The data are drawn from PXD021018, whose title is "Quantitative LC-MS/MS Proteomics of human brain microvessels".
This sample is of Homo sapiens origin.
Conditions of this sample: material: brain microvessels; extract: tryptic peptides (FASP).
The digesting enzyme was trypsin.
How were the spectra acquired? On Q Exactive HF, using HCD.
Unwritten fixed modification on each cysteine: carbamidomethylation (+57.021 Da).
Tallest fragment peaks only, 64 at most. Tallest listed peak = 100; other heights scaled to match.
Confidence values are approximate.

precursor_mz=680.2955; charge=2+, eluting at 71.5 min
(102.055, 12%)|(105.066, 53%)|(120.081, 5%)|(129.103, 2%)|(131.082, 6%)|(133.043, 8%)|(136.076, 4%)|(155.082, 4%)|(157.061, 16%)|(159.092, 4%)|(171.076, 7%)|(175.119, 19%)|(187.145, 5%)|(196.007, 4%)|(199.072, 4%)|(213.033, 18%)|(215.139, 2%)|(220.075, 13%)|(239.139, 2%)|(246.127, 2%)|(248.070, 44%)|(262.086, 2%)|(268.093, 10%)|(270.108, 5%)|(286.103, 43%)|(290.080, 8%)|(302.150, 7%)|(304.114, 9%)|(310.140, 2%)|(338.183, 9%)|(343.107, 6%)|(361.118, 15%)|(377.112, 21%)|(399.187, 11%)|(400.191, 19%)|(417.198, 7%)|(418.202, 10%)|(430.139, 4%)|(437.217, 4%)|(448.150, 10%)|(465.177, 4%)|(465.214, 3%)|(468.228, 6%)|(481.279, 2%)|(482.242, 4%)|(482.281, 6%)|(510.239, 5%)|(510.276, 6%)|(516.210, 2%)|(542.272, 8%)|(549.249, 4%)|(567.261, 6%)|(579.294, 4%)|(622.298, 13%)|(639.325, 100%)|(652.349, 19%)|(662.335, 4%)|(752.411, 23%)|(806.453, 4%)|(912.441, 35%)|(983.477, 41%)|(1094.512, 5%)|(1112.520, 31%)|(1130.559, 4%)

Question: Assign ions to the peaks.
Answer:
mz,ion
175.12,y1 +R
338.18,y2 +Y
542.27,y4 +GF
639.33,y5 +P
752.41,y6 +L
912.44,y7 +C
983.48,y8 +A
1112.52,y9 +E
248.07,b2 +SC
377.11,b3 +E
448.15,b4 +A
468.23,y3-17
622.30,y5-17
1094.51,y9-18
430.14,b4-18
220.08,a2
155.08,internal PG
262.09,internal CE-28
290.08,internal CE
302.15,internal PGF
343.11,internal CEA-18
361.12,internal CEA
465.21,internal PGFY
102.06,Imm-E
120.08,Imm-F
133.04,Imm-C(cam)
136.08,Imm-Y

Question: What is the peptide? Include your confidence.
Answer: SCEACLPGFYR
Est. probability: 99%

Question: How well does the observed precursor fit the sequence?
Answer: Taking 680.2946 as the calculated m/z, the error equals +1.3 ppm.